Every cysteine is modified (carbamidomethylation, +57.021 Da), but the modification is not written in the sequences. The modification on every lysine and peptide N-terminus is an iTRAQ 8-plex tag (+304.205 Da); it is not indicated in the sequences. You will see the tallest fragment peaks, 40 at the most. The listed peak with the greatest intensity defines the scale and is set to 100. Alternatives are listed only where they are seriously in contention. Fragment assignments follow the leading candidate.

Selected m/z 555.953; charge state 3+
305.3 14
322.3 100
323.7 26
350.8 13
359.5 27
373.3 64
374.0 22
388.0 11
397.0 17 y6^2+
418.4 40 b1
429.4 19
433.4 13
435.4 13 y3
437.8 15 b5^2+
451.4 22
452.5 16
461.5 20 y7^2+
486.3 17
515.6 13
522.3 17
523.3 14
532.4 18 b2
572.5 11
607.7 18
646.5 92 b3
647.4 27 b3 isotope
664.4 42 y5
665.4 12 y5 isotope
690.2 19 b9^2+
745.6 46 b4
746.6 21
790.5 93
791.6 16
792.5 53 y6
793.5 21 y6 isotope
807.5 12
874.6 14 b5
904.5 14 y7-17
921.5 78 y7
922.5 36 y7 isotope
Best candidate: INNVEQNDM(ox)LR
Confidence: very strong
Explained intensity: 50%
Backbone bonds with an ion: 8 of 10
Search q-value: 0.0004
Source protein: Sodium/hydrogen exchanger (Slc9a7, A0ABK0LXD6)
Location: 165-175
Measured neutral mass: 1664.837 Da

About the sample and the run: Sampled organism(s): Rattus rattus. Experimental condition: material: INS-1E insulinoma cells; strain: INS-1E. The protein sample was treated with trypsin for digestion. Fragment spectra were generated by CID and measured on LTQ Orbitrap Velos. The fragment scans are low resolution (about ±0.5 m/z).